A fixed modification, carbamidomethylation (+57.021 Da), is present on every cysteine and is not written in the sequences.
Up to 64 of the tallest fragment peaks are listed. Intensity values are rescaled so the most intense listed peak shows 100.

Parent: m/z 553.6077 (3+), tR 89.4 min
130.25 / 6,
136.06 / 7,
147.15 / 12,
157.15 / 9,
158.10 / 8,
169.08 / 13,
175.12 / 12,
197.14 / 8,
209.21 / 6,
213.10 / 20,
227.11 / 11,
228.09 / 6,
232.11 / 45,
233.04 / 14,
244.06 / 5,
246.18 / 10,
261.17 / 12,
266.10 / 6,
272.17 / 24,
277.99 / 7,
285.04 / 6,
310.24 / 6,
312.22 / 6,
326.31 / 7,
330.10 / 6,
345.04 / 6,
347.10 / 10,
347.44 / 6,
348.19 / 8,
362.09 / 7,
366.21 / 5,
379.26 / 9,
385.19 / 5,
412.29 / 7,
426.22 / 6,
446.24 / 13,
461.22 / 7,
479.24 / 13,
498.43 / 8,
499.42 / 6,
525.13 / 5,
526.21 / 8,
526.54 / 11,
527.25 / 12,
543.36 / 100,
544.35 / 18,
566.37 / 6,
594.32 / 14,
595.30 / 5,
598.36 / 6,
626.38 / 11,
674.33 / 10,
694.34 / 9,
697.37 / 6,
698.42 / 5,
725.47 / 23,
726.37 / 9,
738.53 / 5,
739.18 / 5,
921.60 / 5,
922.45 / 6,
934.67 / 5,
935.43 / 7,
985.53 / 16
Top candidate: MPIHFVPYMPVDGR (secure, 98%)
Calculated mass: 1657.8109 Da; Precursor error: -5.8 ppm; Share of listed intensity explained: 50%; Cleavages seen: 9 of 13; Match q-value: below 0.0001; Protein: AMP-dependent synthetase/ligase domain-containing protein (AB1Y20_014023, A0AB34IH04); Residues: 531-544; Taxon: Prymnesium parvum; Neutral mass: 1657.801 Da
Peaks accounted for: 136.06 Y immonium; 157.15 y1-H2O+; 175.12 y1+; 232.11 y2+; 272.17 y5++; 330.10 y3-NH3+; 347.10 y3+; 446.24 y4+; 461.22 b4-H2O+; 479.24 b4+; 526.21 y5-NH3+; 543.36 y5+; 544.35 y5+ M+1; 626.38 b5+; 674.33 y6+; 697.37 a6+; 725.47 b6+; 726.37 b6+ M+1; 985.53 b8+

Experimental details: The material is from Prymnesium parvum. Cleaved with trypsin. Spectra were acquired by HCD fragmentation; the instrument was Orbitrap Fusion. Expect fragment mass errors of up to 0.5 m/z.